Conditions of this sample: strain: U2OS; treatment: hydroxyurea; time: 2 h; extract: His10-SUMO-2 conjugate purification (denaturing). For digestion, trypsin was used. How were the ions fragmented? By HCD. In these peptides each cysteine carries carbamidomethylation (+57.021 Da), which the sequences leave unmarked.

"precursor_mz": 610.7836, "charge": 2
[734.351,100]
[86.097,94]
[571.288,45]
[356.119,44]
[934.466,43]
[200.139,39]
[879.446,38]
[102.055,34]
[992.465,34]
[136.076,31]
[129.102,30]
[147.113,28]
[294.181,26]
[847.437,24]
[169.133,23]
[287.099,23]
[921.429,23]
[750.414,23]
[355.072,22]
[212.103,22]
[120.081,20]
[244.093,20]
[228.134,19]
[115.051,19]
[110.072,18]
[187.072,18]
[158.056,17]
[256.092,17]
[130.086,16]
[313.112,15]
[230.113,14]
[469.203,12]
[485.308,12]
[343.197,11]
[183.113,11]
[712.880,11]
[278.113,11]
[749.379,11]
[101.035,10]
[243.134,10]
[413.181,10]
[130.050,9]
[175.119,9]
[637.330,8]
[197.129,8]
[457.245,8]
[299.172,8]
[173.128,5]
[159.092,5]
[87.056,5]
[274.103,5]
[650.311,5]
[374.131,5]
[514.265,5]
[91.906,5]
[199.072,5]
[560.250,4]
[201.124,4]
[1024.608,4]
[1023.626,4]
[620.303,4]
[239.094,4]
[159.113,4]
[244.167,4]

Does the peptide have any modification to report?
Yes, it bears carbamylation on the N-terminus.

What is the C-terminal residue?
It is lysine (K).

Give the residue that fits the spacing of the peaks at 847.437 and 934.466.
Gap: 87.029 | Match: serine (S) | Residue mass: 87.032

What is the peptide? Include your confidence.
[Carbamyl]-GGESIYGGYFK
ID confidence: high, 99%

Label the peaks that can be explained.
{"y6": 734.351, "imm(L/I)": 86.097, "y5": 571.288, "b4-H2O": 356.119, "y8": 934.466, "imm(E)": 102.055, "imm(Y)": 136.076, "y1-H2O": 129.102, "y1": 147.113, "y2": 294.181, "y7": 847.437, "b3": 287.099, "imm(F)": 120.081, "internal-GG": 115.051, "internal-GE": 187.072, "b2": 158.056, "internal-GES-H2O": 256.092, "y1-NH3": 130.086, "b5-H2O": 469.203, "internal-SI-H2O": 183.113, "internal-YGG": 278.113, "b1": 101.035, "y3": 457.245, "internal-SI-CO": 173.128, "internal-GG-CO": 87.056, "internal-GES": 274.103, "b4": 374.131, "y4": 514.265, "internal-SI": 201.124}